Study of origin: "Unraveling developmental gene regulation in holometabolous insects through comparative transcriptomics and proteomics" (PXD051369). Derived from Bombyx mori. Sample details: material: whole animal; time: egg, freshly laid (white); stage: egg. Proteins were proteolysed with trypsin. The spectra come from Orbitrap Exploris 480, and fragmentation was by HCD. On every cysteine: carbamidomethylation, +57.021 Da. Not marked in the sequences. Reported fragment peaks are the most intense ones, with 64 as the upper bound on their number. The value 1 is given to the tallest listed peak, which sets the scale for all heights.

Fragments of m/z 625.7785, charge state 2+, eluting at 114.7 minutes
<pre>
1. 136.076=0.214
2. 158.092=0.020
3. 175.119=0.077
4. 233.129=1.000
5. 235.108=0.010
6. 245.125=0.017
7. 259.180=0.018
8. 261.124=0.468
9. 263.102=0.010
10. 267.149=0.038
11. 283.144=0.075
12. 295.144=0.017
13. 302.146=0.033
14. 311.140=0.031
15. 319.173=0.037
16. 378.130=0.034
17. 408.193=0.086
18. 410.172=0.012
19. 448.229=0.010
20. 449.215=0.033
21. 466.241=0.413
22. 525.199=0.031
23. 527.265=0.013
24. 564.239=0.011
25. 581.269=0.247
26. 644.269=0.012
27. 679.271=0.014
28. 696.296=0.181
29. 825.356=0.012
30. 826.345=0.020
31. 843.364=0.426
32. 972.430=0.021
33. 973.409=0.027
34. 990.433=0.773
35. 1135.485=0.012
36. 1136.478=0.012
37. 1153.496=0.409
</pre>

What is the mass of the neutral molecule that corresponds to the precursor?
1249.542 Da, which is the difference m/z − 1.00728 multiplied by 2.

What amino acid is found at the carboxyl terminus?
Arginine, i.e. R.

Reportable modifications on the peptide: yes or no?
No modifications to list.

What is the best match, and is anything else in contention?
PYFFDDFGSR, probability 99%

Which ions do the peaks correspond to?
a2 233.129
y8 990.433
b2 261.124
y7 843.364
y4 466.241
y9 1153.496
y5 581.269
imm Y 136.076
y6 696.296
b3 408.193
y1 175.119
internal YF-CO 283.144
internal FF-CO 267.149
y3 319.173
internal FDD 378.130
y3-NH3 302.146
y4-NH3 449.215
internal YF 311.140
internal FFDD 525.199
y8-NH3 973.409
y8-H2O 972.430
y1-NH3 158.092
y7-NH3 826.345
y2-NH3 245.125
internal FF 295.144
y6-NH3 679.271
internal FFD 410.172
y7-H2O 825.356
y9-NH3 1136.478
y9-H2O 1135.485
y5-NH3 564.239
internal FD-CO 235.108
y4-H2O 448.229
internal FD 263.102

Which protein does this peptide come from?
Heat shock protein 22.6 (Hsp22.6, B9VTS8), residues 5 to 14 (other genes whose proteins hold it: 1).

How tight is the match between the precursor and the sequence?
The mass error is +1.6 ppm, as the calculated m/z is 625.7775.

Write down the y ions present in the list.
y1, y3, y4, y5, y6, y7, y8 and y9.

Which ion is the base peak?
The signal at m/z 233.129 is annotated a2: the first 2 residues (PY), charge 1+, minus CO.